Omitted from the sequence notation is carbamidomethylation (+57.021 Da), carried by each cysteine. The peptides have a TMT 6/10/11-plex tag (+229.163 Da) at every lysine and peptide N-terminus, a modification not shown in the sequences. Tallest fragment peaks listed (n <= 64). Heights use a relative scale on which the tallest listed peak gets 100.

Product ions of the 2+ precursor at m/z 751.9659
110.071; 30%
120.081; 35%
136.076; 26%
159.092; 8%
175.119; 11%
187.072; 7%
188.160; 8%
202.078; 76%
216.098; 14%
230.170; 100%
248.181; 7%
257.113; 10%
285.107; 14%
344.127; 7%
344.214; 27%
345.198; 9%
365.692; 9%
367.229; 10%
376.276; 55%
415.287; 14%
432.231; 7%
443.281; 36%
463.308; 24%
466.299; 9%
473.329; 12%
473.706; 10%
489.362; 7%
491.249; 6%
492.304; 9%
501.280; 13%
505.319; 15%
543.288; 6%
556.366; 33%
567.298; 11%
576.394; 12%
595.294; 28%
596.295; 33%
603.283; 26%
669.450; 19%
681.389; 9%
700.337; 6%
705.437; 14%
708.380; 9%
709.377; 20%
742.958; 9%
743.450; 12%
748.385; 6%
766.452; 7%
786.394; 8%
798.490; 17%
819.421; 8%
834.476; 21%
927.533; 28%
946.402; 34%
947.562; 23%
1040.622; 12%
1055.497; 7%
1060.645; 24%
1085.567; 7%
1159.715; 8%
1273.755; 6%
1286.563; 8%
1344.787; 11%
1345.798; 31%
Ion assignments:
whole tag	230.170
b(1)	344.214
y(1)	376.276
a(2)	415.287
b(2)	443.281
y(2)	463.308
b(3)	556.366
y(3)	576.394
b(4)	669.450
y(4)	705.437
precursor-H2O++	742.958
precursor-NH3++	743.450
b(5)	798.490
y(5)	834.476
b(6)	927.533
y(6)	947.562
b(7)	1040.622
y(7)	1060.645
y(8)	1159.715
ID: NVLLEQ[Deamidated]ISK (confident, 99%)
Monoisotopic mass: 1501.9121 Da | Precursor error: +3.4 ppm | Matched intensity: 43% | Cleavages seen: 8 of 8 | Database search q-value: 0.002 | Order not fixed by the main ion series: none

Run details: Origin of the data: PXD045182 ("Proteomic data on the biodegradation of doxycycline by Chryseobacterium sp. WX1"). The sample is from Chryseobacterium sp. P567. Sample conditions: strain: WX1; material: cells; time: 24 h; medium: doxycycline degradation medium. The sample was digested using trypsin. MS/MS on Orbitrap Exploris 480, fragmentation by HCD.